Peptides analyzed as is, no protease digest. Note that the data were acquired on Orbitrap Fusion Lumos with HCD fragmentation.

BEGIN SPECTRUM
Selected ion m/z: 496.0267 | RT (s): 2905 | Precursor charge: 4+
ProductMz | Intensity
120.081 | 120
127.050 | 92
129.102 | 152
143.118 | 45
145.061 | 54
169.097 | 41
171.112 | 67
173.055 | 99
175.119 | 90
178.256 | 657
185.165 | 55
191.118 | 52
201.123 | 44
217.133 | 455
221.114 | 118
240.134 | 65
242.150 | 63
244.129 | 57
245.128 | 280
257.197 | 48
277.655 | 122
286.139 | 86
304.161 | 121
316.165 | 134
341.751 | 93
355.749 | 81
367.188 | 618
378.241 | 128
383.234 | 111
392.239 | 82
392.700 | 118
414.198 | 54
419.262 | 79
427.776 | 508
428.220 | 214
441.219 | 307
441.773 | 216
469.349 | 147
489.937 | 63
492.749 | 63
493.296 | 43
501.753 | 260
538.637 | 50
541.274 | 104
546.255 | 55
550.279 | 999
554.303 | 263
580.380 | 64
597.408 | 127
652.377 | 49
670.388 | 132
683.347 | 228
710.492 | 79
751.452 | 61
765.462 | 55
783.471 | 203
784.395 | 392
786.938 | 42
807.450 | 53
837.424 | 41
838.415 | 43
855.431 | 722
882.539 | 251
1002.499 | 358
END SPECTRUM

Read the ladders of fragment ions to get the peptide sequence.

A precursor at m/z 496.0267 with charge 4+ means a neutral mass of 1980.078 Da.

y fragments, read from the C-terminus, starting with one water and one proton (19.018):
y1 175.119: +156.101 = R
y2 304.161: +129.042 = E
y3 441.219: +137.058 = H
y4 554.303: +113.084 = L/I
y5 683.347: +129.044 = E
y6 784.395: +101.048 = T
y7 855.431: +71.036 = A
y8 1002.499: +147.068 = F
End of the y ladder to MH+: 978.59 = a stretch that the mass alone does not identify

b-ion series, N-terminus onward, starting at 1.007 (a proton):
b2 173.055: +172.048 = tentatively D + G, order unknown
b3 286.139: +113.084 = L/I
b4 414.198: +128.059 = Q
b6 670.388: +256.190 = maybe K + K
b7 783.471: +113.083 = L/I
b8 882.539: +99.068 = V

Across the two ladders, b 882.539 to the complement of y 1002.499: 97.05 = P

Partial sequence: [gap 172.048]LQ[gap 256.190]LVPFATELHER. Mass does not tell L from I, so L stands for either.

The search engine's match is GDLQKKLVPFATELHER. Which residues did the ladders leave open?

GD weighs 172.048, for the gap of 172.048.
KK weighs 256.190, for the gap of 256.190.
Peptide mass: 1980.079 Da (calculated).

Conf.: confident, 99%
Annotation: 175.12 [y1], 304.16 [y2], 441.22 [y3], 221.11 [y3++], 554.30 [y4], 277.66 [y4++], 683.35 [y5], 784.40 [y6], 392.70 [y6++], 855.43 [y7], 428.22 [y7++], 1002.50 [y8], 501.75 [y8++], 550.28 [y9++], 367.19 [y9+++], 173.06 [b2], 286.14 [b3], 414.20 [b4], 670.39 [b6], 783.47 [b7], 392.24 [b7++], 882.54 [b8], 441.77 [b8++], 837.42 [y7-H2O], 492.75 [y8-H2O++], 541.27 [y9-H2O++], 652.38 [b6-H2O], 765.46 [b7-H2O], 383.23 [b7-H2O++], 145.06 [a2], 217.13 [internal PF-CO], 242.15 [internal LQ], 245.13 [internal PF], 257.20 [internal KK], 316.17 [internal PFA], 469.35 [internal KKLV], 546.26 [internal PFATE], 120.08 [imm F]